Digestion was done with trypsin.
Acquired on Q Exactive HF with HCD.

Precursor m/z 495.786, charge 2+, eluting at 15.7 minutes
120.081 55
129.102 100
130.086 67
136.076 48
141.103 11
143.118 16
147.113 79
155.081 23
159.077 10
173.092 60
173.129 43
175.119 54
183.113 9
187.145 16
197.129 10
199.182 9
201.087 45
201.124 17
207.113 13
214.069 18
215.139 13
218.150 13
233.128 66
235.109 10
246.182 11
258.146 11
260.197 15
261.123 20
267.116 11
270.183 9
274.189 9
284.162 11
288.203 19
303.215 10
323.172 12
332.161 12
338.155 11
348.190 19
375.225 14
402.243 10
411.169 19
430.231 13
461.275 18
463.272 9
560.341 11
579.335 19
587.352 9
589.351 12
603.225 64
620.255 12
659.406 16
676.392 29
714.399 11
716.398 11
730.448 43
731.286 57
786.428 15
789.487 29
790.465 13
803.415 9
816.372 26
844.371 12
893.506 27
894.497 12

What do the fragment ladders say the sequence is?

In neutral form, the 2+ precursor at m/z 495.786 has a mass of 989.557 Da.

y ladder from the C-terminus, baseline water + proton = 19.018:
y1 147.113: +128.095 = K
y(n) 348.190: +201.077 = a gap (could be N + S, in either order)
y(n) 461.275: +113.085 = L/I
y(n) 560.341: +99.066 = V
y(n) 659.406: +99.065 = V
y(n) 730.448: +71.042 = A
y(n) 893.506: +163.058 = Y
From: last y ion; to: whole peptide (MH+); difference: 97.06 = P

b-ion ladder, read starting at the N-terminus, from a single proton (1.007):
b2 261.123: +260.116 = a gap (could be L/I + M(+15.99), or P + Y, in either order)
b3 332.161: +71.038 = A

Putting the steps together: PYAVVL[gap 201.077]K. This is not a full sequence. I and L are not distinguished.

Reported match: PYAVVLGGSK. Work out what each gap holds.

The gap of 201.077 is GGS, calculated 201.075.
Total: 989.555 Da calculated, 989.557 Da from the precursor.

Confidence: 99%
Explained peaks:
129.102: y1-H2O+
147.113: y1+
130.086: y1-NH3+
233.128: a2+
136.076: immonium Y
730.448: y8+
893.506: y9+
261.123: b2+
348.190: y4+
461.275: y5+
659.406: y7+
332.161: b3+
560.341: y6+
270.183: int AVV